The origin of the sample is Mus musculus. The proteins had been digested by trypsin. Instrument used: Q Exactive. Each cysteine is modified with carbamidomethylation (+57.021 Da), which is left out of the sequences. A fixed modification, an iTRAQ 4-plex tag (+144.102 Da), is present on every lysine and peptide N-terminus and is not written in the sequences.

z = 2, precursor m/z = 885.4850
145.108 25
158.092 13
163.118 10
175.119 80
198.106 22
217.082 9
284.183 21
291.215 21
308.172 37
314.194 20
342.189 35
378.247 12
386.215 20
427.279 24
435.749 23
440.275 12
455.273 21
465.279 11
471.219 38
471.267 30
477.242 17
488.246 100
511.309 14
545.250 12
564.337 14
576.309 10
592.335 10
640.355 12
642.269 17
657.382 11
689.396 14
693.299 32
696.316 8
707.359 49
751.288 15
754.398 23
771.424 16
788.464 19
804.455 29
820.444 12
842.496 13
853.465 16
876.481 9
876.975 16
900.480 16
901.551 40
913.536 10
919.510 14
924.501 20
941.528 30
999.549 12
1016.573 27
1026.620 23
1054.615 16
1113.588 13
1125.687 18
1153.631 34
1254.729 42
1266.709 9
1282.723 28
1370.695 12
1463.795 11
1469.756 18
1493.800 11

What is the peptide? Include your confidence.
1. RVGAENVAIVEPSER (99%)

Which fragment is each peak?
m/z 145.108: tag ion
m/z 158.092: y1-NH3
m/z 175.119: y1
m/z 217.082: internal SE
m/z 435.749: b7++
m/z 440.275: b3-NH3
m/z 471.219: y4-NH3
m/z 471.267: b8++
m/z 488.246: y4
m/z 511.309: b4-NH3
m/z 640.355: b5-NH3
m/z 657.382: b5
m/z 754.398: b6-NH3
m/z 771.424: b6
m/z 853.465: b7-NH3
m/z 876.481: p-H2O++
m/z 876.975: p-NH3++
m/z 900.480: y8
m/z 913.536: a8
m/z 924.501: b8-NH3
m/z 941.528: b8
m/z 999.549: y9
m/z 1026.620: a9
m/z 1054.615: b9
m/z 1113.588: y10
m/z 1254.729: a11
m/z 1282.723: b11
m/z 1370.695: y13
m/z 1469.756: y14

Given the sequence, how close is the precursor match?
Calculated m/z: 885.4849; error: +0.1 ppm.

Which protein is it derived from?
Sulfide:quinone oxidoreductase, mitochondrial (Sqor, Q9R112), residues 65 to 79.

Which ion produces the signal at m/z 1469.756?
The ion observed at m/z 1469.756 is y14. It represents the last 14 residues (VGAENVAIVEPSER), charge 1+.